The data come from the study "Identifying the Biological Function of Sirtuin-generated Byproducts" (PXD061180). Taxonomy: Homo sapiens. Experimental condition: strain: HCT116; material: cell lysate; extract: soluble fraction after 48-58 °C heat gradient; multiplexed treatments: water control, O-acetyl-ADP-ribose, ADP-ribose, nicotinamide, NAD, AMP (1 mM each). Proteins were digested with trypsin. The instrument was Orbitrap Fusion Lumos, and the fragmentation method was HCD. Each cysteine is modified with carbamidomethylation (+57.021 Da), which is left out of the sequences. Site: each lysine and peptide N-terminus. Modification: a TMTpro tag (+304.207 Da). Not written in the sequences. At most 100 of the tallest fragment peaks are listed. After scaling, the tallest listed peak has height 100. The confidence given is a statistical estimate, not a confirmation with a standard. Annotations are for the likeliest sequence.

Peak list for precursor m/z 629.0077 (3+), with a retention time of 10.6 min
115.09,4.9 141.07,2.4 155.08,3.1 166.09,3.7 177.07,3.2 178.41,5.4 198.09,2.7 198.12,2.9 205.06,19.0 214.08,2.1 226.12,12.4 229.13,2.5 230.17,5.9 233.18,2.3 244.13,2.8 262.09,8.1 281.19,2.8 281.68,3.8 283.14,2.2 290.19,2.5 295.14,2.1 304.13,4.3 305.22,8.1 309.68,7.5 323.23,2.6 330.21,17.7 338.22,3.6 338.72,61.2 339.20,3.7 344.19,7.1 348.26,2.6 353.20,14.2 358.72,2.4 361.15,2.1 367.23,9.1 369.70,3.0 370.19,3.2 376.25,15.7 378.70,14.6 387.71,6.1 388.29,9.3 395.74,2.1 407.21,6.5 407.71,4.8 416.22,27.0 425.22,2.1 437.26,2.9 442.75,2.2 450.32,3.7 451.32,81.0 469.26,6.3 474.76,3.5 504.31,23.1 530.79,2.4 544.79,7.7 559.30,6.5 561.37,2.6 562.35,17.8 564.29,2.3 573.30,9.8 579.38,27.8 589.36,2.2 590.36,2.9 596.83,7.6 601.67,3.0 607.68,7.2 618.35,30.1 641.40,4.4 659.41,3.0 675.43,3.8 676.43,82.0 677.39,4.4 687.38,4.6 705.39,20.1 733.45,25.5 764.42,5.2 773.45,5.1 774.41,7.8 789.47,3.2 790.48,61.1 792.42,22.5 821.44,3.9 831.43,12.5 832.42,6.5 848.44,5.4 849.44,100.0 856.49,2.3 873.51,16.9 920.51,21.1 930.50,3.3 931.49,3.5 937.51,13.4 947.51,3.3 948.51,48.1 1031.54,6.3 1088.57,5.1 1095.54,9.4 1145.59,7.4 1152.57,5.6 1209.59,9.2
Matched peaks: 451.32 y1+, 579.38 y2+, 290.19 y2++, 676.43 y3+, 338.72 y3++, 733.45 y4+, 367.23 y4++, 790.48 y5+, 395.74 y5++, 937.51 y6+, 469.26 y6++, 376.25 b1+, 504.31 b2+, 618.35 b3+, 705.39 b4+, 792.42 b5+, 849.44 b6+, 948.51 b7+, 1095.54 b8+, 1152.57 b9+, 1209.59 b10+, 561.37 y2-H2O+, 562.35 y2-NH3+, 281.68 y2-NH3++, 659.41 y3-NH3+, 330.21 y3-NH3++, 358.72 y4-NH3++, 773.45 y5-NH3+, 873.51 y6-CH4SO+, 437.26 y6-CH4SO++, 687.38 b4-H2O+, 774.41 b5-H2O+, 831.43 b6-H2O+, 832.42 b6-NH3+, 930.50 b7-H2O+, 931.49 b7-NH3+, 1031.54 b8-CH4SO+, 1088.57 b9-CH4SO+, 1145.59 b10-CH4SO+, 348.26 a1+, 590.36 a3+, 677.39 a4+, 764.42 a5+, 821.44 a6+, 920.51 a7+, 607.68 parent-CH4SO+++, 155.08 int GP, 177.07 int M(+15.99)G-CO, 198.12 int PQ-CO, 205.06 int M(+15.99)G, 226.12 int PQ, 244.13 int SGV, 262.09 int M(+15.99)GG, 283.14 int GPQ, 304.13 int GVM(+15.99), 361.15 int GVM(+15.99)G, 305.22 tag ion
Sequence: AQNSSGVM(+15.99)GGPQK (confidence 99%)
PTMs: oxidation on M8
Intensity explained: 80%
Bonds covered: 12 of 12
Protein match: B-cell CLL/lymphoma 9-like protein (BCL9L, Q86UU0)
Species: Homo sapiens
Measured neutral mass: 1884.001 Da